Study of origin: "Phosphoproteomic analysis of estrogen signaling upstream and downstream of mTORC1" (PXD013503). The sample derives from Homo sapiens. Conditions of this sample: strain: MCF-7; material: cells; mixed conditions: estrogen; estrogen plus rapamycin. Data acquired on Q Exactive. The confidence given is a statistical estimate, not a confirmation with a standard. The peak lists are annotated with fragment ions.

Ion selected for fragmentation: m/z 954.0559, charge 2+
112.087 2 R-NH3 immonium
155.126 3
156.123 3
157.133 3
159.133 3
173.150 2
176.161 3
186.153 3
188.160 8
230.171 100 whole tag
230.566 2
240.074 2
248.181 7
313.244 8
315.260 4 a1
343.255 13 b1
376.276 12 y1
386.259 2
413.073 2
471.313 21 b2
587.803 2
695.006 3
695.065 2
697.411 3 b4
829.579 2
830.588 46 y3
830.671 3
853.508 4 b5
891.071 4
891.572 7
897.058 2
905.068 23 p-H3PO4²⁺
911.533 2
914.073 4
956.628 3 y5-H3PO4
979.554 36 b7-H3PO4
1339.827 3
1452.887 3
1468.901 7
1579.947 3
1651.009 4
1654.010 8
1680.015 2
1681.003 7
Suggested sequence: [TMT6plex]-LQPERGS[Phospho]PK[TMT6plex]K[TMT6plex] (confidence 99%)
Chemical formula: C73[13C]12H147N19[15N]3O24P
Monoisotopic mass: 1906.1010 Da
Precursor error: -2.0 ppm
Explained intensity: 69%
Bond coverage: 6 of 9
Residues whose order the peaks leave open: P3-E4, G6-S7, P8-K9